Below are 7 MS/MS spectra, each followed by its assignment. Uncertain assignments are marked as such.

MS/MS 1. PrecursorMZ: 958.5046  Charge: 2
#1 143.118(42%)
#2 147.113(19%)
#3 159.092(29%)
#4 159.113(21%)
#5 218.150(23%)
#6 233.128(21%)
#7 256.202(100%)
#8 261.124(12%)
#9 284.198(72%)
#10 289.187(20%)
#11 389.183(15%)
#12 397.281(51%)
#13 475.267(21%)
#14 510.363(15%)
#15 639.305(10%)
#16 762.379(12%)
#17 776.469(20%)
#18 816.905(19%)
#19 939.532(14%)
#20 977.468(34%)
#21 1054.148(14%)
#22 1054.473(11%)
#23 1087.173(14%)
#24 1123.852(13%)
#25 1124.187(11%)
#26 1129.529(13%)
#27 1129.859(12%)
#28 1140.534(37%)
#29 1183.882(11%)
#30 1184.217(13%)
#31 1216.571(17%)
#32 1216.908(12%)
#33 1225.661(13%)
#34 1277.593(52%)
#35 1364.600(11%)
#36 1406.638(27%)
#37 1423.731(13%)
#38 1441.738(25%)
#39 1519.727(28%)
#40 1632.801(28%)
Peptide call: [Carbamidomethyl]-LIILEHYSQASEWAAK (prob. 0.65); alternatively none of these (prob. 0.35)
Assignments: 147.113 (y1); 218.150 (y2); 289.187 (y3); 475.267 (y4); 762.379 (y7); 977.468 (y9); 1140.534 (y10); 1277.593 (y11); 639.305 (y11^2); 1406.638 (y12); 1519.727 (y13); 1632.801 (y14); 816.905 (y14^2); 284.198 (b2); 397.281 (b3); 510.363 (b4); 776.469 (b6); 939.532 (b7); 1225.661 (b10); 1441.738 (b12); 1423.731 (b12-H2O); 143.118 (a1); 256.202 (a2); 159.092 (immonium W)

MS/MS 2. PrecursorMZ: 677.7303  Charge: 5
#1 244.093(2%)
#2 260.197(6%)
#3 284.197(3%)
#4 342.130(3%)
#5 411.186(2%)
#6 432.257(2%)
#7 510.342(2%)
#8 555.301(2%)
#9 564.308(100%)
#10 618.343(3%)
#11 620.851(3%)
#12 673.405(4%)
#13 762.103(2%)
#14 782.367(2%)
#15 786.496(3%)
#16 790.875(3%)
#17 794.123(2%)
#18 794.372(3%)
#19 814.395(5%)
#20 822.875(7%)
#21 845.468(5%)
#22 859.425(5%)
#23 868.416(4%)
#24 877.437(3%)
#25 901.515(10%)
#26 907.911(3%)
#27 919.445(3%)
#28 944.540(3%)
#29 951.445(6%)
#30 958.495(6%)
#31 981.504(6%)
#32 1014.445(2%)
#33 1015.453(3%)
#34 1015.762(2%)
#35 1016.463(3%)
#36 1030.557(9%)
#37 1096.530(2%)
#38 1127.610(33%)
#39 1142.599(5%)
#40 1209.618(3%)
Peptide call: no reliable match

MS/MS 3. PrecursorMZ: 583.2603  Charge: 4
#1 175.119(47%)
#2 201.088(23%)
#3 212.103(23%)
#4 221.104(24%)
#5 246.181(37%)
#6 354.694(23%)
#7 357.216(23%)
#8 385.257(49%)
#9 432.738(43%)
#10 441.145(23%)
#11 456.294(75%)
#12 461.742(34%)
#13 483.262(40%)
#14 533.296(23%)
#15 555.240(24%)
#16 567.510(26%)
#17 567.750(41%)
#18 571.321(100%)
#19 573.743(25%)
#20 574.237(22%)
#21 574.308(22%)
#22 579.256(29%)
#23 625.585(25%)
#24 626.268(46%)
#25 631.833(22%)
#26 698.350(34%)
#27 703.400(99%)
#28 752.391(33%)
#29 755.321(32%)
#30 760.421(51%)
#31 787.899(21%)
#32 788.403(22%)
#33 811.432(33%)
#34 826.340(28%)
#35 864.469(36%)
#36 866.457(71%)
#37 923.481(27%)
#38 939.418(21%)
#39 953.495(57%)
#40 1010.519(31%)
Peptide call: M[Oxidation]HDLNTDQENLVGTHDAPIR, carrying a calcium ion in place of two protons (+37.947 Da) at an undetermined site (prob. 0.40); alternatively none of these (prob. 0.60)
Assignments: 175.119 (y1); 385.257 (y3); 456.294 (y4); 571.321 (y5); 354.694 (y6^2); 866.457 (y8); 483.262 (y9^2); 441.145 (b7^2); 625.585 (b16^3); 221.104 (b2-CH4SO)

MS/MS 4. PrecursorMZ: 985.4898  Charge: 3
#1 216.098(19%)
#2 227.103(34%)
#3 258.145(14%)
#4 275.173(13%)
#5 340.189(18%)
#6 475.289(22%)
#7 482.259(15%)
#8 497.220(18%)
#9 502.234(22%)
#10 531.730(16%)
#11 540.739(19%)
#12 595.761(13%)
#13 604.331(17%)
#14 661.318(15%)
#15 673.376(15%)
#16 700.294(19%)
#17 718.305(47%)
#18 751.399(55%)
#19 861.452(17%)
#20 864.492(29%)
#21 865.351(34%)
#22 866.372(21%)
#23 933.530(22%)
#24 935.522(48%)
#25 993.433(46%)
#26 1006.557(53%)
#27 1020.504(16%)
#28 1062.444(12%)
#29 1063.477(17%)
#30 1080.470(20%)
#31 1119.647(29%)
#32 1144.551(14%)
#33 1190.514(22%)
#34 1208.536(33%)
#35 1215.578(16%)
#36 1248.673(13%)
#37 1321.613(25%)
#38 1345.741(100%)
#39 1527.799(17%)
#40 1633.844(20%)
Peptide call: [Carbamidomethyl]-SPLM[Oxidation]SEFQSQISSNPELAAIFESIQK (prob. 0.70); alternatively none of these (prob. 0.30)
Assignments: 275.173 (y2); 475.289 (y4); 604.331 (y5); 751.399 (y6); 864.492 (y7); 935.522 (y8); 1006.557 (y9); 1119.647 (y10); 1248.673 (y11); 1345.741 (y12); 673.376 (y12^2); 1633.844 (y15); 502.234 (b4); 718.305 (b6); 993.433 (b8); 1080.470 (b9); 1208.536 (b10); 1321.613 (b11); 258.145 (y2-NH3); 700.294 (b6-H2O); 1190.514 (b10-H2O); 216.098 (int QS); 227.103 (int PE); 340.189 (int PEL); 482.259 (int PELAA)

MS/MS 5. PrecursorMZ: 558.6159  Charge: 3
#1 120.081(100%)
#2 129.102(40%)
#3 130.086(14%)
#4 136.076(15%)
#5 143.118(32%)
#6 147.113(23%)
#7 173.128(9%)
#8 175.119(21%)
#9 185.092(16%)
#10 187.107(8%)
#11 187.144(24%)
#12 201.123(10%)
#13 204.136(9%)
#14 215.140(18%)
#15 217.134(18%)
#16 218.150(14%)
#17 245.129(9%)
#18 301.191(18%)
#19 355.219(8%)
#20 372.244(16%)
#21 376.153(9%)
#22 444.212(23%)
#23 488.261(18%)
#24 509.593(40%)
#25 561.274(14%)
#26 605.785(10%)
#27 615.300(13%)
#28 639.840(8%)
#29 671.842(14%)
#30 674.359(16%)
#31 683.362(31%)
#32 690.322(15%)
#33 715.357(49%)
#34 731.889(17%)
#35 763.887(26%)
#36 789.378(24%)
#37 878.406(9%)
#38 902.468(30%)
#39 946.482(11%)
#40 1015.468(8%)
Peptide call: FPSLLTHNE[Carbamidomethyl]NM[Oxidation]VAK (prob. 0.65); alternatively FPSLLTH[Carbamidomethyl]NENM[Oxidation]VAK (prob. 0.05); alternatively none of these (prob. 0.30)
Same sequence; the site is what is uncertain.
Assignments under the best match: 147.113 (y1); 218.150 (y2); 878.406 (y7); 1015.468 (y8); 615.300 (y10^2); 671.842 (y11^2); 715.357 (y12^2); 763.887 (y13^2); 509.593 (y13^3); 245.129 (b2); 129.102 (y1-H2O); 130.086 (y1-NH3); 201.123 (y2-NH3); 561.274 (y5-NH3); 639.840 (y11-CH4SO^2); 683.362 (y12-CH4SO^2); 731.889 (y13-CH4SO^2); 217.134 (a2); 185.092 (int PS); 187.144 (int LT-CO); 215.140 (int LT); 120.081 (immonium F)

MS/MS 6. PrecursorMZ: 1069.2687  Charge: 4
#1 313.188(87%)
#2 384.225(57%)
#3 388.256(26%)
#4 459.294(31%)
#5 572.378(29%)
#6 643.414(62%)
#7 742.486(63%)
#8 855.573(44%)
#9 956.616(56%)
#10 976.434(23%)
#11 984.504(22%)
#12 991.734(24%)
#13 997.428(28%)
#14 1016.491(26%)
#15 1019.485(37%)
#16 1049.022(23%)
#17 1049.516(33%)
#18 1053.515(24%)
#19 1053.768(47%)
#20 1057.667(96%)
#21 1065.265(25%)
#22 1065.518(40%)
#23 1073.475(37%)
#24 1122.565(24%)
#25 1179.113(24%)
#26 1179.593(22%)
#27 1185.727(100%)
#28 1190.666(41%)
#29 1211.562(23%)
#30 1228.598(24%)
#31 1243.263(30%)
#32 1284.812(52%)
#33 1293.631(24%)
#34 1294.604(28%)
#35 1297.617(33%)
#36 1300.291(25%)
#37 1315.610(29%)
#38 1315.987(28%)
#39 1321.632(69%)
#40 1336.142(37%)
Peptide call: AIQAYGM[Oxidation]KPHDIFEANDLFENGNMTQVQTTLVALAGLAK with a calcium ion in place of two protons (+37.947 Da) (unlocalised) (prob. 0.35); alternatively none of these (prob. 0.65)
Assignments: 388.256 (y4); 459.294 (y5); 572.378 (y6); 643.414 (y7); 742.486 (y8); 855.573 (y9); 956.616 (y10); 1057.667 (y11); 1185.727 (y12); 1284.812 (y13); 1049.022 (y20^2); 1122.565 (y21^2); 1179.113 (y22^2); 1293.631 (y24^2); 1243.263 (y34^3); 1297.617 (y35^3); 313.188 (b3); 384.225 (b4); 1228.598 (b11); 997.428 (b26^3); 1211.562 (b11-NH3); 1049.516 (y20^2 M+1)

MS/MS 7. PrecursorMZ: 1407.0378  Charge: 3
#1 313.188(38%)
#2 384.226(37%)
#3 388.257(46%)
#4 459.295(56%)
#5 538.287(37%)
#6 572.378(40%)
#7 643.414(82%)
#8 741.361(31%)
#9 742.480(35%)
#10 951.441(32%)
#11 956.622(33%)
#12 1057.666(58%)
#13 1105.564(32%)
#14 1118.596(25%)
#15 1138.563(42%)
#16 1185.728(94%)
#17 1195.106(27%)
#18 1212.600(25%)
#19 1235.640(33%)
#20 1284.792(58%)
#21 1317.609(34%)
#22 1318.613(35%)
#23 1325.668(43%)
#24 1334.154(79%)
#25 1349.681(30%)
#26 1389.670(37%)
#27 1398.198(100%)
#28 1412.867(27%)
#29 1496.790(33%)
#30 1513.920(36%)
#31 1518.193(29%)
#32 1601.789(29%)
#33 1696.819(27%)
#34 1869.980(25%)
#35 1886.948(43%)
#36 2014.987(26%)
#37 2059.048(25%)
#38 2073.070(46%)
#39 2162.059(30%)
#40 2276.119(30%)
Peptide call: AIQAYGMKPHDIFEANDLFENGN[Ammonia-loss]M[Oxidation]TQVQTTLVALAGLAK (prob. 0.35); alternatively AIQAYGMKPHDIFEANDLFEN[Ammonia-loss]GNM[Oxidation]TQVQTTLVALAGLAK (prob. 0.35); alternatively none of these (prob. 0.30)
Same sequence; the site is what is uncertain.
Assignments under the best match: 388.257 (y4); 459.295 (y5); 572.378 (y6); 643.414 (y7); 742.480 (y8); 956.622 (y10); 1057.666 (y11); 1185.728 (y12); 1284.792 (y13); 1412.867 (y14); 1513.920 (y15); 313.188 (b3); 384.226 (b4); 1212.600 (b11); 1325.668 (b12); 1601.789 (b14); 951.441 (b17^2); 2014.987 (b18); 2162.059 (b19)

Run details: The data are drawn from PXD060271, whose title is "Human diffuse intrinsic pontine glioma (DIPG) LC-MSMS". Organism(s): Homo sapiens. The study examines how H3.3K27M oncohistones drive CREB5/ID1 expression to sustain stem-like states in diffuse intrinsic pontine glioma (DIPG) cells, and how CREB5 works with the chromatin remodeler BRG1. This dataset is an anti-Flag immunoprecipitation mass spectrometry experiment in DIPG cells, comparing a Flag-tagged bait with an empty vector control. Whole cell lysates pulled down with anti-Flag affinity gel; eluates run on SDS-PAGE, Coomassie-stained, all bands excised and in-gel digested; LC-MS/MS on Q Exactive HF; proteins searched against human UniProt at 1% FDR. Proteins were subjected to digestion with trypsin. Instrument = Q Exactive HF; fragmentation = HCD.